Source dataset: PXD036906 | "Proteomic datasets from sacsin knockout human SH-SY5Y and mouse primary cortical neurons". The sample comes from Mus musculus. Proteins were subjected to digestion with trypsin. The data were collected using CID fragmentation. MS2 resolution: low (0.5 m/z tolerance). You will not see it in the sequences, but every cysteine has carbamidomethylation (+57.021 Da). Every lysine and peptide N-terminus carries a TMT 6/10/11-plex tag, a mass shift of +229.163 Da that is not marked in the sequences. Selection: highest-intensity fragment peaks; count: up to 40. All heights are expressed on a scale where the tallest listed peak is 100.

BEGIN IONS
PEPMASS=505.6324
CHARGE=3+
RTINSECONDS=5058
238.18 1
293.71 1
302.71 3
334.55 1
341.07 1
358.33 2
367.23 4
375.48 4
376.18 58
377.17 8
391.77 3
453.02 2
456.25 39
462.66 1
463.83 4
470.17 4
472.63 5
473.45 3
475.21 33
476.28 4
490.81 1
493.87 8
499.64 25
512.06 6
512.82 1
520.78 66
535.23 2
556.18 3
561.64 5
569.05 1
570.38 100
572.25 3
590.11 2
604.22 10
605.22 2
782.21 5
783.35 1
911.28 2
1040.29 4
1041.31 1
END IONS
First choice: IDLPNEEVK [99%]
Modified residues: only the fixed ones; Formula: C62[13C]8H117N13[15N]2O21; Calculated monoisotopic mass: 1513.8758 Da; Mass error: -0.3 ppm; Protein: Synaptojanin-1 (Synj1, Q8CHC4); Protein positions: 735-743; Measured neutral mass: 1513.875 Da
Identified fragments:
376.18 y1
475.21 y2
604.22 y3
302.71 y3^2
367.23 y4^2
472.63 y6^2
782.21 b5
391.77 b5^2
456.25 b6^2
1040.29 b7
520.78 b7^2
570.38 b8^2
463.83 y6-H2O^2
499.64 precursor-H2O^3
377.17 y1 iso1
476.28 y2 iso1
605.22 y3 iso1
783.35 b5 iso1
1041.31 b7 iso1